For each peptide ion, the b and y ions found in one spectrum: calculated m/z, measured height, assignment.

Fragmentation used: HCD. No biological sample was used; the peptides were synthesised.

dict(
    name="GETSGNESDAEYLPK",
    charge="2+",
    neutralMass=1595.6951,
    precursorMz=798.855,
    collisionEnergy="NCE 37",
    peaks=[(147.113,15,"y(1)"),(187.071,37,"b(2)"),(244.166,100,"y(2)"),(288.119,8,"b(3)"),(357.250,18,"y(3)"),(375.151,2,"b(4)"),(432.173,1,"b(5)"),(520.313,10,"y(4)"),(649.356,5,"y(5)"),(720.393,9,"y(6)"),(835.420,6,"y(7)"),(922.452,15,"y(8)"),(1051.494,6,"y(9)"),(1165.537,3,"y(10)"),(1222.559,8,"y(11)"),(1309.591,4,"y(12)")]
)

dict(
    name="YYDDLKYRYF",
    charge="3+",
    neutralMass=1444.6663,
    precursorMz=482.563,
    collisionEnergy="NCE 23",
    peaks=[(166.086,2,"y(1)"),(327.134,7,"b(2)"),(388.708,3,"y(5)++"),(442.161,2,"b(3)"),(445.250,41,"y(6)++"),(485.251,2,"y(3)"),(502.764,5,"y(7)++"),(557.188,11,"b(4)"),(559.269,1,"b(8)++"),(560.277,61,"y(8)++"),(641.809,100,"y(9)++"),(648.314,12,"y(4)"),(776.409,2,"y(5)")]
)

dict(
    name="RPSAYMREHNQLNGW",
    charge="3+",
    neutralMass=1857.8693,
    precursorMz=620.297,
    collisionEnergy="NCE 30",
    peaks=[(205.097,55,"y(1)"),(254.161,1,"b(2)"),(262.119,65,"y(2)"),(376.162,12,"y(3)"),(431.721,7,"b(7)++"),(489.246,4,"y(4)"),(496.243,9,"b(8)++"),(564.772,43,"b(9)++"),(621.793,50,"b(10)++"),(685.823,100,"b(11)++"),(742.365,63,"b(12)++"),(799.386,93,"b(13)++"),(827.897,78,"b(14)++")]
)

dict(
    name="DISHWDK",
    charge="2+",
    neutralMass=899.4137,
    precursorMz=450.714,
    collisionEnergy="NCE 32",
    peaks=[(147.113,19,"y(1)"),(229.118,16,"b(2)"),(262.140,13,"y(2)"),(293.143,9,"y(4)++"),(316.150,2,"b(3)"),(336.659,26,"y(5)++"),(393.201,7,"y(6)++"),(448.219,61,"y(3)"),(453.209,7,"b(4)"),(585.278,21,"y(4)"),(639.289,5,"b(5)"),(672.310,100,"y(5)"),(754.315,8,"b(6)"),(785.394,2,"y(6)")]
)

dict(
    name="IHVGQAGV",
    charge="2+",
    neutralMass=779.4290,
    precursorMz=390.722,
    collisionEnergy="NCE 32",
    peaks=[(118.086,74,"y(1)"),(175.108,70,"y(2)"),(246.145,7,"y(3)"),(251.150,100,"b(2)"),(268.153,13,"b(5)++"),(303.672,2,"b(6)++"),(350.219,54,"b(3)"),(407.240,18,"b(4)"),(535.299,77,"b(5)"),(606.336,15,"b(6)"),(663.357,20,"b(7)")]
)

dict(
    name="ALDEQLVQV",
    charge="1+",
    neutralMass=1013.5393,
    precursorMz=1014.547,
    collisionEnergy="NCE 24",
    peaks=[(246.145,3,"y(2)"),(300.155,2,"b(3)"),(345.213,2,"y(3)"),(429.198,4,"b(4)"),(458.297,4,"y(4)"),(557.257,23,"b(5)"),(586.356,5,"y(5)"),(670.341,68,"b(6)"),(715.398,1,"y(6)"),(769.409,100,"b(7)"),(830.425,1,"y(7)"),(897.468,35,"b(8)")]
)

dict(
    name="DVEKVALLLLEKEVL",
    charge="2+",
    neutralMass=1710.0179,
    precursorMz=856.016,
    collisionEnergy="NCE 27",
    peaks=[(132.102,11,"y(1)"),(215.103,12,"b(2)"),(231.170,7,"y(2)"),(344.145,13,"b(3)"),(360.213,2,"y(3)"),(472.240,8,"b(4)"),(488.308,16,"y(4)"),(491.303,3,"b(9)++"),(547.845,2,"b(10)++"),(571.309,28,"b(5)"),(617.350,13,"y(5)"),(642.346,16,"b(6)"),(684.447,5,"y(12)++"),(730.435,13,"y(6)"),(740.935,100,"b(13)++"),(748.969,3,"y(13)++"),(755.430,19,"b(7)"),(790.469,88,"b(14)++"),(798.503,2,"y(14)++"),(843.519,13,"y(7)"),(868.514,26,"b(8)"),(956.603,25,"y(8)"),(981.598,19,"b(9)"),(1069.687,9,"y(9)"),(1094.682,11,"b(10)"),(1140.724,10,"y(10)"),(1223.725,11,"b(11)"),(1239.792,4,"y(11)"),(1351.820,2,"b(12)")]
)

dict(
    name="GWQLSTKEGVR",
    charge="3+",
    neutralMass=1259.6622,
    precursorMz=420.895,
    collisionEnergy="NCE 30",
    peaks=[(175.119,31,"y(1)"),(244.108,73,"b(2)"),(274.187,4,"y(2)"),(294.677,16,"y(5)++"),(331.209,44,"y(3)"),(345.201,20,"y(6)++"),(372.167,7,"b(3)"),(388.717,60,"y(7)++"),(445.259,44,"y(8)++"),(460.251,71,"y(4)"),(509.288,36,"y(9)++"),(588.346,40,"y(5)"),(689.394,33,"y(6)"),(776.426,100,"y(7)"),(889.510,11,"y(8)")]
)

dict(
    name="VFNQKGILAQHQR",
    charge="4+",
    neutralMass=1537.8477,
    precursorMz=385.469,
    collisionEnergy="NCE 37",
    peaks=[(175.119,73,"y(1)"),(220.622,20,"y(3)++"),(247.144,4,"b(2)"),(303.178,50,"y(2)"),(320.170,13,"y(5)++"),(350.877,2,"y(9)+++"),(376.712,15,"y(6)++"),(433.254,4,"y(7)++"),(440.236,83,"y(3)"),(461.764,8,"y(8)++"),(525.812,18,"y(9)++"),(568.295,54,"y(4)"),(639.332,100,"y(5)"),(674.362,2,"b(6)"),(752.416,60,"y(6)"),(865.500,11,"y(7)"),(922.522,42,"y(8)"),(1050.617,4,"y(9)")]
)